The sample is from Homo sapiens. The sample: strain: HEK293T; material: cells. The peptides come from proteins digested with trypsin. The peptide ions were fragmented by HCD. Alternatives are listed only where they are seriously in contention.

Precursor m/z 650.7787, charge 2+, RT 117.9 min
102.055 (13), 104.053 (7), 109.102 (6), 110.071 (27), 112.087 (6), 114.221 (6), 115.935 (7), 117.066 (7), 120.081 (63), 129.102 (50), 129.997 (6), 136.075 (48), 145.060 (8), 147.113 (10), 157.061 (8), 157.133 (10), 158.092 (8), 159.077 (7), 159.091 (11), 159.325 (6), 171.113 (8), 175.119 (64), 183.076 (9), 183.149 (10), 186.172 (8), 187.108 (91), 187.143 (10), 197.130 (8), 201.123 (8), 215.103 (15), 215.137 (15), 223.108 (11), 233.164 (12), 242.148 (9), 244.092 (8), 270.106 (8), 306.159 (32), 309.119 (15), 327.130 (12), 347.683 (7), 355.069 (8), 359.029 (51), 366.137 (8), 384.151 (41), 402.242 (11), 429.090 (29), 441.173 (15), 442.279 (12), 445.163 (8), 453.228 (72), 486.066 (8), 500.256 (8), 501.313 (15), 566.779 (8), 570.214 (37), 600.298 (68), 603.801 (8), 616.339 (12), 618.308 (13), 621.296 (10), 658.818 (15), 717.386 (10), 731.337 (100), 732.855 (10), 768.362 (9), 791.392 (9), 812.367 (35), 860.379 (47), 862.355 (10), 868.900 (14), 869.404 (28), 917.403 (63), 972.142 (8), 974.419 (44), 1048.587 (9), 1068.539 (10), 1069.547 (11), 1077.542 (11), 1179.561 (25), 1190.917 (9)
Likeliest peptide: [Gln->pyro-Glu]-QASGGGEMFFMR (99%)
Mods: cyclisation to pyroglutamate on the N-terminus
Calculated mass: 1299.5376 Da
Intensity explained: 48%
Backbone bonds with an ion: 10 of 11
Ions assigned:
mz,ion
731.337,y5
453.228,y3
600.298,y4
175.119,y1
917.403,y7
120.081,immonium F
860.379,y6
974.419,y8
384.151,b5
570.214,b7
306.159,y2
441.173,b6
309.119,b4-H2O
102.055,immonium E
327.130,b4
183.076,b2
244.092,internal-GGE
158.092,y1-NH3
366.137,b5-H2O
145.060,internal-SG
270.106,b3
159.077,internal-AS
104.053,immonium M
117.066,internal-SG-CO
112.087,immonium R-NH3
Likely also present: DVIC[Carbamidomethyl]FHAEDFTDVVQR, 3+, precursor 650.97. Ions: b2 215.103, y3 402.242, y4 501.313, y5 616.339, y6 717.386, y10 1179.561